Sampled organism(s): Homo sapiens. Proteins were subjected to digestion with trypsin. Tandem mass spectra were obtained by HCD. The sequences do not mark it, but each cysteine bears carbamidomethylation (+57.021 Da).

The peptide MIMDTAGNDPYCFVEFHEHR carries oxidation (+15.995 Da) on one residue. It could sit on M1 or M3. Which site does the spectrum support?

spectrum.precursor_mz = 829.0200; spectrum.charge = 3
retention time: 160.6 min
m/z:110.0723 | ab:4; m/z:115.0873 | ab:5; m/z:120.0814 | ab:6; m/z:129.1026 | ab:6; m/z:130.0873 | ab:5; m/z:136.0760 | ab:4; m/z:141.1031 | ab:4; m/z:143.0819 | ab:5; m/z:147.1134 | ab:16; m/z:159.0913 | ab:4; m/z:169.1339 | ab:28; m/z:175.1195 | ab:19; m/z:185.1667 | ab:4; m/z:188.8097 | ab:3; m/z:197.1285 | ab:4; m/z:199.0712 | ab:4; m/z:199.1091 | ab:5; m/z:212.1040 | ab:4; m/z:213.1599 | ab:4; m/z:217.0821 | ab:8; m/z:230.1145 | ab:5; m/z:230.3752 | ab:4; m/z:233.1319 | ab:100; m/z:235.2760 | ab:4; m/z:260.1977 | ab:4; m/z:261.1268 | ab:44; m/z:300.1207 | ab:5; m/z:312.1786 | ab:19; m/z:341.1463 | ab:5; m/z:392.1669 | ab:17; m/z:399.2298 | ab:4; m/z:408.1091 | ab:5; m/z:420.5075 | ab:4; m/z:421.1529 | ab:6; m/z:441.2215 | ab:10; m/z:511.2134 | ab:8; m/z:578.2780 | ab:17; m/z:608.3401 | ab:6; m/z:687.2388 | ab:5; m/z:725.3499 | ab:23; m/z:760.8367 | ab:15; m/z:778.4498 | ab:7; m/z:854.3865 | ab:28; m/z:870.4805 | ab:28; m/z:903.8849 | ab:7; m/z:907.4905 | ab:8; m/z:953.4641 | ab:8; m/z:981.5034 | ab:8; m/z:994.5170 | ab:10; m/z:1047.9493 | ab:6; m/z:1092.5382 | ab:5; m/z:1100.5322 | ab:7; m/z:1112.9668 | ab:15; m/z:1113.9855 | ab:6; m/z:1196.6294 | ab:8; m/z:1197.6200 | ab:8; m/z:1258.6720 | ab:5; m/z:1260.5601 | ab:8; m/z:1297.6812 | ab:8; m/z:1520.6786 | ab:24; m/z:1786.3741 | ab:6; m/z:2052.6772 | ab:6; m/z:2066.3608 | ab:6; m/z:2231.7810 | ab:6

M1 carries the modification: M(+15.99)IMDTAGNDPYCFVEFHEHR. A modification at M1 accounts for b2 at 261.1268 and y18(2+) at 1112.9668, whereas one at M3 does not.

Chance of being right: 99%
What each peak is: a2 (233.1319), b2 (261.1268), y6 (854.3865), y11 (1520.6786), y5 (725.3499), y2 (312.1786), y1 (175.1195), b3 (392.1669), y4 (578.2780), y11(2+) (760.8367), y18(2+) (1112.9668), y3 (441.2215), y9 (1260.5601), y7 (953.4641), internal DT (217.0821), y8 (1100.5322), y14(2+) (903.8849), internal PYC (421.1529), F immonium (120.0814), internal DT-H2O (199.0712), Y immonium (136.0760), b2-CH4SO (197.1285), H immonium (110.0723)
Likely co-fragmented peptide: AASETTTSEGLSNFLK [z=2] - b2 (143.0819), y1 (147.1134), b3 (230.1145), y2 (260.1977), y5 (608.3401), y7 (778.4498), y8 (907.4905), y9 (994.5170)